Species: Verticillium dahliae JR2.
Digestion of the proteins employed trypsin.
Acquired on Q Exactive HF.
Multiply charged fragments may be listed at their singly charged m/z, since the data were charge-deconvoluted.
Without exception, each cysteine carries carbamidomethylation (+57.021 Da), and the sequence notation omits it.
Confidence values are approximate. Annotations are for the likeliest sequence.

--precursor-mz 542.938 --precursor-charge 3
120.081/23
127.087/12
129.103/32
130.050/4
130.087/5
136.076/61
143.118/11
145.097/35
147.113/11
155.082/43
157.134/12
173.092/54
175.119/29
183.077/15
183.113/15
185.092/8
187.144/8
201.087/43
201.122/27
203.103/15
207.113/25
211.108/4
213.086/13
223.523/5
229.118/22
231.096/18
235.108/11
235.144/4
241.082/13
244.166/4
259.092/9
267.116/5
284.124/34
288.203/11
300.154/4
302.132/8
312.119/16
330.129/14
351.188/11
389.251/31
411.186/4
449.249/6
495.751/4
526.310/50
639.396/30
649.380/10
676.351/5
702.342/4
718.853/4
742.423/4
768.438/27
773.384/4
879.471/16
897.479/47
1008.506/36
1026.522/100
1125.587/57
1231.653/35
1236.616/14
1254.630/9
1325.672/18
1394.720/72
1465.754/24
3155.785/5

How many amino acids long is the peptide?
Residues: 14.

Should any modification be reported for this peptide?
None.

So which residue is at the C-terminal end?
Arginine, symbol R.

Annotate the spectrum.
175.119 y1 +R
288.203 y2 +I
389.251 y3 +T
526.310 y4 +H
639.396 y5 +L
768.438 y6 +E
897.479 y7 +E
1026.522 y8 +E
1125.587 y9 +V
1254.630 y10 +E
1325.672 y11 +A
173.092 b2 +AT
302.132 b3 +E
879.471 y7-H2O
1008.506 y8-H2O
1236.616 y10-H2O
718.853 y12-H2O^2
155.082 b2-H2O
284.124 b3-H2O
145.097 a2
183.077 internal EA-H2O
201.087 internal EA
201.122 internal EV-CO
203.103 internal TE-CO
211.108 internal EV-H2O
213.086 internal TE-H2O
229.118 internal EV
231.096 internal TE
241.082 internal EE-H2O
259.092 internal EE
300.154 internal AEV
312.119 internal EAE-H2O
330.129 internal EAE

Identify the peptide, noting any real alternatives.
ATEAEVEEELHTIR (secure)

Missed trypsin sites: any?
No, none.

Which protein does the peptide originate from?
Major facilitator superfamily (MFS) profile domain-containing protein (BJF96_g7632, A0A2J8CNV6), residues 225 to 238.

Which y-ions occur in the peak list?
y1, y2, y3, y4, y5, y6, y7, y8, y9, y10 and y11.